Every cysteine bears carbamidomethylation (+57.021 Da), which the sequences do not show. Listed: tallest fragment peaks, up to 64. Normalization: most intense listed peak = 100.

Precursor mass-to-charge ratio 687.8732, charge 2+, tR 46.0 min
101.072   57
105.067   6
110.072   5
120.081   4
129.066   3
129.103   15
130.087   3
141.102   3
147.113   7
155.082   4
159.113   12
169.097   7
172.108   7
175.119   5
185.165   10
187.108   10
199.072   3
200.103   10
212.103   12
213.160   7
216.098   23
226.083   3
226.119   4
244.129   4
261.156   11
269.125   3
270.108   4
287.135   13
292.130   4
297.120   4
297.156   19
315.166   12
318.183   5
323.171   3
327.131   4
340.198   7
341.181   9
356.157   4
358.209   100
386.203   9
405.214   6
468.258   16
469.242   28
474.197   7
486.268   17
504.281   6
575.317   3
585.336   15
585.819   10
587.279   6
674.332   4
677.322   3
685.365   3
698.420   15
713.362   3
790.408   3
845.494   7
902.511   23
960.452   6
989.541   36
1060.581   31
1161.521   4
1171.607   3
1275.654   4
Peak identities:
  101.072 immonium Q
  120.081 immonium F
  129.103 y1-H2O
  130.087 y1-NH3
  147.113 y1
  159.113 a2
  169.097 b2-H2O
  172.108 QA-CO internal
  185.165 LV-CO internal
  187.108 b2
  200.103 QA internal
  212.103 PN internal
  213.160 LV internal
  216.098 SQ internal
  226.119 QP internal
  244.129 y2-NH3
  261.156 y2
  269.125 SQA-H2O internal
  287.135 SQA internal
  292.130 SGF internal
  297.156 b3-H2O
  315.166 b3
  318.183 GFL internal
  340.198 y3-H2O
  341.181 y3-NH3
  358.209 y3
  386.203 b4
  405.214 SGFL internal
  468.258 y4-H2O
  469.242 y4-NH3
  486.268 y4
  585.336 y5
  585.819 y11-H2O++
  677.322 b7
  698.420 y6
  790.408 b8
  845.494 y7
  902.511 y8
  989.541 y9
  1060.581 y10
  1171.607 y11-NH3
Candidate: VSQASGFLVQPNK
Assignment confidence: confident, 99%
Modified residues: none; Elemental formula: C61H99N17O19; Monoisotopic mass: 1373.7303 Da; Precursor mass error: +1.1 ppm; Intensity explained: 86%; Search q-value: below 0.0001; Protein: 2-isopropylmalate synthase (leuA, A1B9A2); Species: Paracoccus denitrificans; Measured neutral mass: 1373.732 Da; Residues the ladder does not order: V1-S2

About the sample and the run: The specimen is from Paracoccus denitrificans PD1222. Sample conditions: strain: PD1222; material: cells; time: mid-exponential phase; extract: SDS lysate, tryptic peptides (SP3). Protein digestion was performed with trypsin. Data were collected on Q Exactive.